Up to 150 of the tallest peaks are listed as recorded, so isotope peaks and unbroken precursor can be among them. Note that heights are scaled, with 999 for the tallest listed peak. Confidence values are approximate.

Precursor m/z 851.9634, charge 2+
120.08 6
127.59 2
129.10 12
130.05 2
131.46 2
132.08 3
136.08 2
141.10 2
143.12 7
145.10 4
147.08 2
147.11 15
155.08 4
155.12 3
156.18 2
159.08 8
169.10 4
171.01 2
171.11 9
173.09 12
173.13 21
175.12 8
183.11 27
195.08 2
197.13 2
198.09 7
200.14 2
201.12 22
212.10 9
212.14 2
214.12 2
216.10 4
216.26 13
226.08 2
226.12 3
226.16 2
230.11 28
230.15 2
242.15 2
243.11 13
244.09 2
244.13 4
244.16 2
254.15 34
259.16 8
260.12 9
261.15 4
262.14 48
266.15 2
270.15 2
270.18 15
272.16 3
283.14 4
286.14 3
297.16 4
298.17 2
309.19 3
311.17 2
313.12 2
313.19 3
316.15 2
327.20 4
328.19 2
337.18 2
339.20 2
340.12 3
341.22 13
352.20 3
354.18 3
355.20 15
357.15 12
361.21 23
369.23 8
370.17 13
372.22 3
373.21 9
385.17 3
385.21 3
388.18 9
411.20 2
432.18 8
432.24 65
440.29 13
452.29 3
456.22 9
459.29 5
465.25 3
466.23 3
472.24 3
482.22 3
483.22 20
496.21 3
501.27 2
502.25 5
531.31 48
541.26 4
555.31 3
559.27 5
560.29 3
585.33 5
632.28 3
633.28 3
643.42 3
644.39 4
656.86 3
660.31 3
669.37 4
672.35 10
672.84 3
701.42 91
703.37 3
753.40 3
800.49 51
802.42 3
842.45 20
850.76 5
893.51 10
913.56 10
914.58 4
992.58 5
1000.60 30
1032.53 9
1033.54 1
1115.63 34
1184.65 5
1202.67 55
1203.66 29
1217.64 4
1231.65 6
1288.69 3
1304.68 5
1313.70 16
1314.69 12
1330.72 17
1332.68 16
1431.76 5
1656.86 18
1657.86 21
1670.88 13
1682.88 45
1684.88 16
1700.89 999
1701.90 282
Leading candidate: ISATQSDSLVGIVAVDK (high)
Modifications: none; Chemical formula: C73H127N19O27; Monoisotopic mass: 1701.9149 Da; Bond coverage: 14 of 16; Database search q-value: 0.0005; From protein: CD109 antigen (Cd109, Q8R422); Organism: Mus musculus
Explained peaks:
129.10 → y1-H2O
147.11 → y1
173.13 → a2
183.11 → b2-H2O
201.12 → b2
244.13 → y2-H2O
244.16 → a3
254.15 → b3-H2O
260.12 → internal SAT
262.14 → y2
270.18 → internal LVG
272.16 → b3
286.14 → internal AVD
316.15 → internal DSL
341.22 → internal GIVA
355.20 → b4-H2O
361.21 → y3
373.21 → b4
388.18 → internal SATQ
432.24 → y4
501.27 → b5
531.31 → y5
656.86 → y13-H2O++
701.42 → y7
800.49 → y8
913.56 → y9
1000.60 → y10
1115.63 → y11
1184.65 → y12-H2O
1202.67 → y12
1313.70 → y13-NH3
1330.72 → y13
1431.76 → y14

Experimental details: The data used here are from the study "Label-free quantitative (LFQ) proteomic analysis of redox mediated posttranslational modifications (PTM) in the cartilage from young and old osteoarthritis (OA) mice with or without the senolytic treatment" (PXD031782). Source organism: Mus musculus. Conditions of this sample: strain: C57BL/6; material: knee joint cartilage; health: osteoarthritis (anterior cruciate ligament transection). Digest: trypsin. The mass spectrometer was Q Exactive HF.